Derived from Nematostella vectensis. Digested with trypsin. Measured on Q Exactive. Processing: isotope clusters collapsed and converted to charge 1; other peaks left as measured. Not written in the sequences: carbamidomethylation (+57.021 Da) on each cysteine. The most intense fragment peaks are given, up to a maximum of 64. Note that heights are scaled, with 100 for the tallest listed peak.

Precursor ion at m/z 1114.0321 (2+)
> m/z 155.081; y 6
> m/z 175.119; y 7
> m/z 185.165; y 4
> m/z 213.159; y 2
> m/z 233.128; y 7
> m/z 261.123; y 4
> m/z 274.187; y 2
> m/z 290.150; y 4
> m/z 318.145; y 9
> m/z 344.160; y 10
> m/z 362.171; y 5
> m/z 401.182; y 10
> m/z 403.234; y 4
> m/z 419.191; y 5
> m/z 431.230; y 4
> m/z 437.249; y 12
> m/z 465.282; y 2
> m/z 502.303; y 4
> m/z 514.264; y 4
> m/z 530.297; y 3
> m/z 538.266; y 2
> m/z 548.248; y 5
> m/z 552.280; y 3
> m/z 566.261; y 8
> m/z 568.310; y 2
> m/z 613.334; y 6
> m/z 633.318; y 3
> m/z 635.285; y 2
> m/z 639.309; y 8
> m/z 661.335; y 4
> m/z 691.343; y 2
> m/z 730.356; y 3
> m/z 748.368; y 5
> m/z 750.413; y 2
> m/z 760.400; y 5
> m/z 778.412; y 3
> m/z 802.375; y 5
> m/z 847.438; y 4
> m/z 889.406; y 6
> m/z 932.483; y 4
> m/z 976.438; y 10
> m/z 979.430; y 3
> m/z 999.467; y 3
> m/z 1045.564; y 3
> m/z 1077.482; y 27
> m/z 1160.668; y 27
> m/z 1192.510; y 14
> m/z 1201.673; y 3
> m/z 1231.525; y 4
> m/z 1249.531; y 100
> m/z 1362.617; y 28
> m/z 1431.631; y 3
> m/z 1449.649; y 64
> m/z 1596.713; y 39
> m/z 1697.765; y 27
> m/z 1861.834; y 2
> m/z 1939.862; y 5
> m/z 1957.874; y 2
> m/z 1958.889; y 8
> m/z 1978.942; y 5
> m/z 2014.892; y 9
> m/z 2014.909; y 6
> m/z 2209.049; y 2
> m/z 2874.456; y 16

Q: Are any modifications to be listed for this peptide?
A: The answer is no.

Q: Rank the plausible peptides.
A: VLGPYTFSIGDTSSYSDYVR
P(correct): 99%

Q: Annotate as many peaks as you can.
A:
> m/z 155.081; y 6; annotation internal-GP
> m/z 175.119; y 7; annotation y1
> m/z 185.165; y 4; annotation a2
> m/z 213.159; y 2; annotation b2
> m/z 233.128; y 7; annotation internal-PY-28
> m/z 261.123; y 4; annotation internal-PY
> m/z 274.187; y 2; annotation y2
> m/z 290.150; y 4; annotation n/a
> m/z 318.145; y 9; annotation internal-GPY
> m/z 344.160; y 10; annotation internal-PYT-18
> m/z 362.171; y 5; annotation internal-PYT
> m/z 401.182; y 10; annotation n/a
> m/z 403.234; y 4; annotation n/a
> m/z 419.191; y 5; annotation internal-GPYT
> m/z 431.230; y 4; annotation internal-LGPY
> m/z 437.249; y 12; annotation y3
> m/z 465.282; y 2; annotation n/a
> m/z 502.303; y 4; annotation a5
> m/z 514.264; y 4; annotation n/a
> m/z 530.297; y 3; annotation b5
> m/z 538.266; y 2; annotation n/a
> m/z 548.248; y 5; annotation n/a
> m/z 552.280; y 3; annotation y4
> m/z 566.261; y 8; annotation n/a
> m/z 568.310; y 2; annotation n/a
> m/z 613.334; y 6; annotation b6-18
> m/z 633.318; y 3; annotation n/a
> m/z 635.285; y 2; annotation n/a
> m/z 639.309; y 8; annotation y5
> m/z 661.335; y 4; annotation n/a
> m/z 691.343; y 2; annotation n/a
> m/z 730.356; y 3; annotation n/a
> m/z 748.368; y 5; annotation n/a
> m/z 750.413; y 2; annotation a7
> m/z 760.400; y 5; annotation b7-18
> m/z 778.412; y 3; annotation b7
> m/z 802.375; y 5; annotation y6
> m/z 847.438; y 4; annotation b8-18
> m/z 889.406; y 6; annotation y7
> m/z 932.483; y 4; annotation n/a
> m/z 976.438; y 10; annotation y8
> m/z 979.430; y 3; annotation n/a
> m/z 999.467; y 3; annotation n/a
> m/z 1045.564; y 3; annotation n/a
> m/z 1077.482; y 27; annotation y9
> m/z 1160.668; y 27; annotation n/a
> m/z 1192.510; y 14; annotation y10
> m/z 1201.673; y 3; annotation n/a
> m/z 1231.525; y 4; annotation y11-18
> m/z 1249.531; y 100; annotation y11
> m/z 1362.617; y 28; annotation y12
> m/z 1431.631; y 3; annotation y13-18
> m/z 1449.649; y 64; annotation y13
> m/z 1596.713; y 39; annotation y14
> m/z 1697.765; y 27; annotation y15
> m/z 1861.834; y 2; annotation n/a
> m/z 1939.862; y 5; annotation y17-18
> m/z 1957.874; y 2; annotation y17
> m/z 1958.889; y 8; annotation n/a
> m/z 1978.942; y 5; annotation n/a
> m/z 2014.892; y 9; annotation n/a
> m/z 2014.909; y 6; annotation y18
> m/z 2209.049; y 2; annotation n/a
> m/z 2874.456; y 16; annotation n/a

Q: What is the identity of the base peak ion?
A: m/z 1249.531 = y11; the last 11 residues (GDTSSYSDYVR), charge 1+.